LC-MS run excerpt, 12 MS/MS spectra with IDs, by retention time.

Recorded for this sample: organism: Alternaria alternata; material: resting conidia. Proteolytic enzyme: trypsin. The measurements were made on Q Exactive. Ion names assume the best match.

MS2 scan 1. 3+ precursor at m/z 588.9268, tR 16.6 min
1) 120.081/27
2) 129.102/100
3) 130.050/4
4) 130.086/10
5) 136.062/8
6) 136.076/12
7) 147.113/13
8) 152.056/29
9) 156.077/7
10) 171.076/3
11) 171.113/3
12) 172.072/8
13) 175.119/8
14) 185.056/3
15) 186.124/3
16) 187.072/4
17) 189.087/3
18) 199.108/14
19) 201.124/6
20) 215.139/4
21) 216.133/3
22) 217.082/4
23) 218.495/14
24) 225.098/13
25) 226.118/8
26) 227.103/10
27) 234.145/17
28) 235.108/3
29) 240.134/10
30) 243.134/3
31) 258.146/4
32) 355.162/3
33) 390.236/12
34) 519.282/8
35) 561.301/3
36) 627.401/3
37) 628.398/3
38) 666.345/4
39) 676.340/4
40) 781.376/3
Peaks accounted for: 147.113 [y(1) +K]; 234.145 [y(2) +S]; 390.236 [y(4) +GV]; 519.282 [y(5) +E]; 666.345 [y(6) +F]; 781.376 [y(7) +D]; 172.072 [b(2) +NG]; 129.102 [y(1)-H2O]; 130.086 [y(1)-NH3]; 216.133 [y(2)-H2O]; 120.081 [Imm-F]
Plausible peptides:
- NGVSHSTADDDFEGVSK	0.90

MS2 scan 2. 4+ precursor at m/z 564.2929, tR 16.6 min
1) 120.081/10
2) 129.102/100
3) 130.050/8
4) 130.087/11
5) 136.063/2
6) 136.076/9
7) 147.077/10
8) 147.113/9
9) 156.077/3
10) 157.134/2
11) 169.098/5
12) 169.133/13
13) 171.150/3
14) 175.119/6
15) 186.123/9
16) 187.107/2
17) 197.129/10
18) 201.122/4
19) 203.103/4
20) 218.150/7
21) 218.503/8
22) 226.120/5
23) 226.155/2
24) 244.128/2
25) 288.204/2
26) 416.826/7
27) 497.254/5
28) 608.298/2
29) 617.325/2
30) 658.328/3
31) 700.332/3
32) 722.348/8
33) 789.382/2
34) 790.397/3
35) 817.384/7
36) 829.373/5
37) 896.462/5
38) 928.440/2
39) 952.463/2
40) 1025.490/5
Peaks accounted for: 147.113 [y(1) +K]; 218.150 [y(2) +A]; 608.298 [y(5) +FNE]; 722.348 [y(6) +N]; 186.123 [b(2) +GK]; 129.102 [y(1)-H2O]; 130.087 [y(1)-NH3]; 201.122 [y(2)-NH3]; 169.098 [b(2)-NH3]; 120.081 [Imm-F]
Plausible peptides:
- GKPPVVVDRDDEPKNFNEAK	0.90

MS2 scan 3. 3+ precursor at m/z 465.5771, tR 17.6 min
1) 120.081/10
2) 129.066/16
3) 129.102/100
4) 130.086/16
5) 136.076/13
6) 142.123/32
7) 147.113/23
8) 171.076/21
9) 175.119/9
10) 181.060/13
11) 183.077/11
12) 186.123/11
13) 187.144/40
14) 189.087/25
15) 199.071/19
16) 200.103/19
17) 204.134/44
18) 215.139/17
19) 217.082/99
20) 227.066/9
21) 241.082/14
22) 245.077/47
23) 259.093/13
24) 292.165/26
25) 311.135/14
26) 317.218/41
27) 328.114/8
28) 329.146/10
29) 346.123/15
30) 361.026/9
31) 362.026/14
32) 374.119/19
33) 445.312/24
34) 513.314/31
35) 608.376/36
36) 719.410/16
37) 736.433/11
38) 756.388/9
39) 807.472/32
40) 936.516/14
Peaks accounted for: 147.113 [y(1) +K]; 204.134 [y(2) +G]; 317.218 [y(3) +L]; 445.312 [y(4) +K]; 608.376 [y(5) +Y]; 736.433 [y(6) +Q]; 807.472 [y(7) +A]; 936.516 [y(8) +E]; 215.139 [b(2) +IT]; 129.102 [y(1)-H2O]; 130.086 [y(1)-NH3]; 186.123 [y(2)-H2O]; 719.410 [y(6)-NH3]; 187.144 [a(2)]; 311.135 [int. EAQ-H2O]; 328.114 [int. TDE-H2O]; 329.146 [int. EAQ]; 346.123 [int. TDE]; 374.119 [int. DEE]; 136.076 [Imm-Y]
Plausible peptides:
- ITDEEAQYKLGK	0.99

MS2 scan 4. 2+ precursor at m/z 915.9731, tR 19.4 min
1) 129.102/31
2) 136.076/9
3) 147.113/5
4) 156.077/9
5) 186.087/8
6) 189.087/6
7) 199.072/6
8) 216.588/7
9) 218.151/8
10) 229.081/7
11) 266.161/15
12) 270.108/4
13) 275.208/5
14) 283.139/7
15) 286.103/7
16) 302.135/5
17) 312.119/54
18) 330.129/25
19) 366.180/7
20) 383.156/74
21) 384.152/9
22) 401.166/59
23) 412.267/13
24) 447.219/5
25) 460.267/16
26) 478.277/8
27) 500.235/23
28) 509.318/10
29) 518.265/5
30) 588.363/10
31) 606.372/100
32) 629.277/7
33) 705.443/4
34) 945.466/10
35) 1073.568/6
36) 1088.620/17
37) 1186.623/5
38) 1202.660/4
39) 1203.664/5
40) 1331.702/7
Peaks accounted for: 147.113 [y(1) +K]; 275.208 [y(2) +K]; 412.267 [y(3) +H]; 509.318 [y(4) +P]; 606.372 [y(5) +P]; 705.443 [y(6) +V]; 1088.620 [y(10)]; 1202.660 [y(11) +N]; 1331.702 [y(12) +E]; 229.081 [b(2) +[Acetyl]-AD]; 330.129 [b(3) +T]; 401.166 [b(4) +A]; 500.235 [b(5) +V]; 629.277 [b(6) +E]; 129.102 [y(1)-H2O]; 312.119 [b(3)-H2O]; 383.156 [b(4)-H2O]; 302.135 [a(3)]; 186.087 [int. AN]; 266.161 [int. HK]; 283.139 [int. NPA]; 460.267 [int. PPHK]; 1203.664 [y(11) isotope]
Plausible peptides:
- [Acetyl]-ADTAVENPANTVPPHKK	0.99

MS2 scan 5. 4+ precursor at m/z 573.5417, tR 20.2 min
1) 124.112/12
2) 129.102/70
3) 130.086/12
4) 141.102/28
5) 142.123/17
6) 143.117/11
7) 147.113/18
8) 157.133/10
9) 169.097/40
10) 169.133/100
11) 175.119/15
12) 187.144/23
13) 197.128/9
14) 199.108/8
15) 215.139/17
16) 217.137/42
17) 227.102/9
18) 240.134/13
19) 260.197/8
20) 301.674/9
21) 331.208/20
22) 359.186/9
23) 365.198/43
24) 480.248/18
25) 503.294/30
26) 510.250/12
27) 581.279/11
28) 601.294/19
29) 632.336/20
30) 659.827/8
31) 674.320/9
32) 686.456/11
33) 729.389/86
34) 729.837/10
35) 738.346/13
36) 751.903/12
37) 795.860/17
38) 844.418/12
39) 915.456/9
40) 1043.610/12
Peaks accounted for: 147.113 [y(1) +K]; 503.294 [y(4) +ARE]; 632.336 [y(5) +E]; 729.389 [y(6) +P]; 365.198 [y(6)++]; 844.418 [y(7) +D]; 915.456 [y(8) +A]; 129.102 [y(1)-H2O]; 130.086 [y(1)-NH3]; 217.137 [a(2)]
Plausible peptides:
- LMPALEKNHDNLADPEAREK	0.90

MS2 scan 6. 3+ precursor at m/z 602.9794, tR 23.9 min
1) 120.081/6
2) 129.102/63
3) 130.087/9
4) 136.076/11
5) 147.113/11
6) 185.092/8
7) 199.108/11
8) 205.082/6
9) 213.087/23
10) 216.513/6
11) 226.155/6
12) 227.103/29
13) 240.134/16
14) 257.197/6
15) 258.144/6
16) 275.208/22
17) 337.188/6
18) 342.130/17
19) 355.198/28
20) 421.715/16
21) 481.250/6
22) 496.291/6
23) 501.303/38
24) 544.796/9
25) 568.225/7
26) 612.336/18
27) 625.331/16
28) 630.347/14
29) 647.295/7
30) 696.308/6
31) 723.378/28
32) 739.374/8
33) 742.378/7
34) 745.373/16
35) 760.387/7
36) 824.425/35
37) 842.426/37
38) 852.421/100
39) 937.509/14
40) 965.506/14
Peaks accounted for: 147.113 [y(1) +K]; 275.208 [y(2) +K]; 501.303 [y(4) +PE]; 630.347 [y(5) +E]; 745.373 [y(6) +D]; 842.426 [y(7) +P]; 421.715 [y(7)++]; 481.250 [b(4)]; 723.378 [b(6) +IE]; 852.421 [b(7) +E]; 965.506 [b(8) +L]; 129.102 [y(1)-H2O]; 130.087 [y(1)-NH3]; 257.197 [y(2)-H2O]; 612.336 [y(5)-H2O]; 824.425 [a(7)]; 937.509 [a(8)]; 185.092 [int. PD-CO]; 199.108 [int. EP-CO]; 213.087 [int. PD]; 227.103 [int. EP]; 240.134 [int. EK-H2O]; 258.144 [int. EK]; 337.188 [int. PEK-H2O]; 342.130 [int. PDE]; 355.198 [int. PEK]; 496.291 [int. PRIE]; 568.225 [int. PDEPE]; 625.331 [int. PRIEE]
Plausible peptides:
- [Acetyl]-ANPRIEELPDEPEKK	0.99

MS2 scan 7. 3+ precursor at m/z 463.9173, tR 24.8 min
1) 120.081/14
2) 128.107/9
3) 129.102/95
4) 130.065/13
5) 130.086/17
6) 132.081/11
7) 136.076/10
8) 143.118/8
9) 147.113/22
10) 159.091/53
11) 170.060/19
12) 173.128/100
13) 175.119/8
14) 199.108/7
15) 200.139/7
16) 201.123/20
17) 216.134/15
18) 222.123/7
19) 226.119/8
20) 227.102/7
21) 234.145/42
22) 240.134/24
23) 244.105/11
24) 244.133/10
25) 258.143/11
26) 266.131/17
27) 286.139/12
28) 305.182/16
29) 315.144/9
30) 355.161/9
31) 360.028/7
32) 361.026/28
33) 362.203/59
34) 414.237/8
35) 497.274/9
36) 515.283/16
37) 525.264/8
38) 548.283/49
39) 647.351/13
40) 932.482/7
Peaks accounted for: 147.113 [y(1) +K]; 234.145 [y(2) +S]; 305.182 [y(3) +A]; 362.203 [y(4) +G]; 548.283 [y(5) +W]; 647.351 [y(6) +V]; 932.482 [y(9) +DGL]; 201.123 [b(2) +SI]; 129.102 [y(1)-H2O]; 130.086 [y(1)-NH3]; 216.134 [y(2)-H2O]; 266.131 [y(5)-NH3++]; 173.128 [a(2)]; 240.134 [int. EK-H2O]; 258.143 [int. EK]; 286.139 [int. DGL]; 315.144 [int. WGA]; 414.237 [int. KDGL]; 159.091 [Imm-W]
Plausible peptides:
- SIEKDGLVWGASK	0.99

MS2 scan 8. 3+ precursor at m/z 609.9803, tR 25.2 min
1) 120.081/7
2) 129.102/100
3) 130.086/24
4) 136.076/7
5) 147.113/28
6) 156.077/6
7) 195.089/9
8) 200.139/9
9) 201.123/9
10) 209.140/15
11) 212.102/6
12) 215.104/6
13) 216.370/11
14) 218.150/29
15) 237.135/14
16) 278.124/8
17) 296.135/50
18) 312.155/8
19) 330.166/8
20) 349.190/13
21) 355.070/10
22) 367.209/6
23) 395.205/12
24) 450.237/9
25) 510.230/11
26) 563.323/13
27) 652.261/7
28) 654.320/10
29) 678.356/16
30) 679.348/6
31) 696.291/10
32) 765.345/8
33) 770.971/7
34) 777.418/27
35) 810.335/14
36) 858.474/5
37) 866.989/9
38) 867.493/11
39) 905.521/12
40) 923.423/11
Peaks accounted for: 147.113 [y(1) +K]; 218.150 [y(2) +A]; 349.190 [y(3) +M]; 450.237 [y(4) +T]; 563.323 [y(5) +L]; 678.356 [y(6) +D]; 777.418 [y(7) +V]; 905.521 [y(8) +K]; 296.135 [b(3) +TGH]; 395.205 [b(4) +V]; 510.230 [b(5) +D]; 696.291 [b(7) +GE]; 810.335 [b(8) +N]; 923.423 [b(9) +L]; 129.102 [y(1)-H2O]; 130.086 [y(1)-NH3]; 200.139 [y(2)-H2O]; 201.123 [y(2)-NH3]; 278.124 [b(3)-H2O]; 367.209 [a(4)]; 195.089 [int. GH]; 209.140 [int. HV-CO]; 215.104 [int. VD]; 237.135 [int. HV]; 312.155 [int. DLT-H2O]; 330.166 [int. DLT]
Plausible peptides:
- TGHVDGENLKVDLTMAK	0.99

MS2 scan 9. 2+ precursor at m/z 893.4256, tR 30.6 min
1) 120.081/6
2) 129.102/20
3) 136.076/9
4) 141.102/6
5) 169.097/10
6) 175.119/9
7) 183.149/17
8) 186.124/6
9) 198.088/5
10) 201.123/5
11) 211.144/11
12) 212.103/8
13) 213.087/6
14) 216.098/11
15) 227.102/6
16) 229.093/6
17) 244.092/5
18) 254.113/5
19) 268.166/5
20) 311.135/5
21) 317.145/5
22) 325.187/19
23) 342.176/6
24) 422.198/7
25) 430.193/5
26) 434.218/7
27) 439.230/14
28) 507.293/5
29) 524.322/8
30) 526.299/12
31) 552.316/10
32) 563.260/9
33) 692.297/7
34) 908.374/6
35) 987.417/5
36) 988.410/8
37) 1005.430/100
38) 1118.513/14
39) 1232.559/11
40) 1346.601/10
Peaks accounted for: 175.119 [y(1) +R]; 434.218 [y(3) +QM]; 563.260 [y(4) +E]; 692.297 [y(5) +E]; 908.374 [y(7) +SE]; 1005.430 [y(8) +P]; 1118.513 [y(9) +L]; 1232.559 [y(10) +N]; 1346.601 [y(11) +N]; 987.417 [y(8)-H2O]; 988.410 [y(8)-NH3]; 212.103 [b(3)-H2O]; 141.102 [int. AP-CO]; 169.097 [int. AP]; 183.149 [int. PL-CO]; 211.144 [int. PL]; 229.093 [int. NN]; 325.187 [int. PLN]; 342.176 [int. LNN]; 439.230 [int. PLNN]; 552.316 [int. PLNNL]
Plausible peptides:
- ASAPLNNLPSEEEQMR	0.99

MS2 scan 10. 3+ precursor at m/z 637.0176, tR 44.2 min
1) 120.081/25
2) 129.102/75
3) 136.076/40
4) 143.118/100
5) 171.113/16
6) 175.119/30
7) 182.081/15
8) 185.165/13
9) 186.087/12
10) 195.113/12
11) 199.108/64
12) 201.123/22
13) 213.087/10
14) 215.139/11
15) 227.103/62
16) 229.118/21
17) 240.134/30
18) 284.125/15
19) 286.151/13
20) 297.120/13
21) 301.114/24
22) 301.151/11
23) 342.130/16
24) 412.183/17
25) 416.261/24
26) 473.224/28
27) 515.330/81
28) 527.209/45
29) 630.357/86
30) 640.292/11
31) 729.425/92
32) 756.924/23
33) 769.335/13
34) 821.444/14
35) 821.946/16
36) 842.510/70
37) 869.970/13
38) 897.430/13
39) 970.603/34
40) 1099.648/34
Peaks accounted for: 175.119 [y(1) +R]; 416.261 [y(3) +IQ]; 515.330 [y(4) +V]; 630.357 [y(5) +D]; 729.425 [y(6) +V]; 842.510 [y(7) +L]; 970.603 [y(8) +K]; 1099.648 [y(9) +E]; 756.924 [y(13)++]; 821.444 [y(14)++ +E]; 869.970 [y(15)++ +P]; 171.113 [b(2) +GI]; 286.151 [y(2)-NH3]; 143.118 [a(2)]; 186.087 [int. GQ]; 199.108 [int. PE-CO]; 201.123 [int. DI-CO]; 227.103 [int. PE]; 229.118 [int. DI]; 284.125 [int. PEG]; 301.114 [int. GQD]; 412.183 [int. PEGQ]; 527.209 [int. PEGQD]; 640.292 [int. PEGQDI]; 821.946 [y(14)++ isotope]
Plausible peptides:
- GIPEGQDIEKLVDVIQR	0.99

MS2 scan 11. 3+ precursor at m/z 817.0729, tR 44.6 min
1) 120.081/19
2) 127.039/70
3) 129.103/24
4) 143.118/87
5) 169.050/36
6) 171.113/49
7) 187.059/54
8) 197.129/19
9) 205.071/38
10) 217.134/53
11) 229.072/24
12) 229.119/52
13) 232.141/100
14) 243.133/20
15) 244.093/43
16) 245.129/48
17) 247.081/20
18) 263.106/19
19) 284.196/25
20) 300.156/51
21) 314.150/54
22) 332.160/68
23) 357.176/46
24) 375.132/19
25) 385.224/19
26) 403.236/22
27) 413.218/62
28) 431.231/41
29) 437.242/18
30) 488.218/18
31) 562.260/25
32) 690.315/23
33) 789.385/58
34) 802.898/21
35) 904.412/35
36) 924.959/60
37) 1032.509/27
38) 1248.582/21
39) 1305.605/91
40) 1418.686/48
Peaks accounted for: 232.141 [y(2) +GR]; 562.260 [y(5) +TND]; 690.315 [y(6) +Q]; 789.385 [y(7) +V]; 904.412 [y(8) +D]; 1032.509 [y(9) +K]; 1248.582 [y(11) +SE]; 1305.605 [y(12) +G]; 1418.686 [y(13) +I]; 802.898 [y(15)++ +SV]; 924.959 [y(17)++ +PF]; 171.113 [b(2) +GL]; 284.196 [b(3) +I]; 143.118 [a(2)]; 217.134 [int. PF-CO]; 229.119 [int. ID]; 245.129 [int. PF]; 300.156 [int. IDA]; 314.150 [int. PFS-H2O]; 332.160 [int. PFS]; 431.231 [int. PFSV]; 120.081 [Imm-F]
Plausible peptides:
- GLIDAMPFSVIGSEKDVQTNDGR	0.99

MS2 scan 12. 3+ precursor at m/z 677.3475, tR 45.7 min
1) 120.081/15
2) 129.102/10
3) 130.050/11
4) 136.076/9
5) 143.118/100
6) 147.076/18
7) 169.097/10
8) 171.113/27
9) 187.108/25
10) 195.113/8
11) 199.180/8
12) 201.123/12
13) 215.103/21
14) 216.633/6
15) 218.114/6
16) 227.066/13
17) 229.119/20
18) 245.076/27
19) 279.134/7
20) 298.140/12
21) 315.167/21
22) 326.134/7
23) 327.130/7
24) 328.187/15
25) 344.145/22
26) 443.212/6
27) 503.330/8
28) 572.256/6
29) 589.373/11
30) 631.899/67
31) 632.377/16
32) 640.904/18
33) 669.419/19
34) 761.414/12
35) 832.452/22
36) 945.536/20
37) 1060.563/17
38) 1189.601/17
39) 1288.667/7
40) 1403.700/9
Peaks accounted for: 503.330 [y(4)]; 632.377 [y(5) +E]; 761.414 [y(6) +E]; 832.452 [y(7) +A]; 945.536 [y(8) +L]; 1060.563 [y(9) +D]; 1189.601 [y(10) +E]; 1288.667 [y(11) +V]; 1403.700 [y(12) +D]; 171.113 [b(2) +GI]; 129.102 [y(1)-H2O]; 143.118 [a(2)]; 326.134 [int. EDV-H2O]; 328.187 [int. DVL]; 344.145 [int. EDV]; 443.212 [int. DVLD]
Plausible peptides:
- GIEDVLDVEDLAEERLSK	0.99